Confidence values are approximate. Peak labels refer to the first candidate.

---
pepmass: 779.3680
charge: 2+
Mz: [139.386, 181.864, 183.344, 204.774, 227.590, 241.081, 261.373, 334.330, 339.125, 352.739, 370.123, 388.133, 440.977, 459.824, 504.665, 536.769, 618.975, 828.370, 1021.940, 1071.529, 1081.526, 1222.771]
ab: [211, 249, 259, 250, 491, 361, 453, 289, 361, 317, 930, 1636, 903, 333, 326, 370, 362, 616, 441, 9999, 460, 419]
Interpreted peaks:
- y10+, 1071.529
- b3+ +EEE, 388.133
- b2-H2O+, 241.081
- b3-H2O+, 370.123
First choice: EEEVPASITDNEPK [60%] / another sequence or form [40%]

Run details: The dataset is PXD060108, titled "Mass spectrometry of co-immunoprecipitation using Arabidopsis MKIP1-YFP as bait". Source species: Arabidopsis thaliana. Recorded for this sample: strain: Col-0; extract: anti-YFP co-immunoprecipitate. Proteins were cut into peptides with trypsin. Mass spectrometer: Q Exactive. The software merged each recognised isotope cluster into one peak at charge 1.